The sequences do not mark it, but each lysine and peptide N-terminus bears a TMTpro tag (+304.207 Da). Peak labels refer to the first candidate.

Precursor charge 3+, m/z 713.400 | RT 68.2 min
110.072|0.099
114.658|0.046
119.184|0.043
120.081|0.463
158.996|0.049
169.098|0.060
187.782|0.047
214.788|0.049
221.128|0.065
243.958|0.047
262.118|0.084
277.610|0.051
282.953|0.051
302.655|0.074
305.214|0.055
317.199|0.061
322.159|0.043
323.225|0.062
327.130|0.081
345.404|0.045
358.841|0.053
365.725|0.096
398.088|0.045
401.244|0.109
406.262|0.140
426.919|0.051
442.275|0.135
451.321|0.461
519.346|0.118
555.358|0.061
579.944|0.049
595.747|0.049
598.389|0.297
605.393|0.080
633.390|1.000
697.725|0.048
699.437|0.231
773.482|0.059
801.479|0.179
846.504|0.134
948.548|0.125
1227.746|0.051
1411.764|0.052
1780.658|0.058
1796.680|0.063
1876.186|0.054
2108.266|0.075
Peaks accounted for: 451.32 -> y1 +K, 598.39 -> y2 +F, 699.44 -> y3 +T, 846.50 -> y4 +F, 406.26 -> b1 +T, 519.35 -> b2 +L, 633.39 -> b3 +N, 801.48 -> b5 +PA, 948.55 -> b6 +F, 605.39 -> a3, 773.48 -> a5, 169.10 -> internal PA, 262.12 -> internal FN, 120.08 -> imm F, 305.21 -> cleaved tag
Assignment: TLNPAFNETFTFK
Match confidence: high, 99%
Other contenders: none
Mods: only the fixed ones | Intensity explained: 64% | Backbone bonds with an ion: 9 of 12 | Order not shown by the fragments: P4-A5, N7-T9

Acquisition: Species: Mus musculus. The study used XRNAX RNA-protein interactome capture after UV crosslinking of mouse brain homogenates to profile RNA-bound proteins in dysmyelinated (shiverer) brain compared with wild type, alongside whole brain proteomics. Homogenization by cryo-pulverization or Dounce homogenization was also compared. Samples were TMT-multiplexed, so each run holds several conditions. Recorded for this sample: material: whole brain. Proteolysis: trypsin. Spectra were acquired by HCD fragmentation; the instrument was Q Exactive HF-X.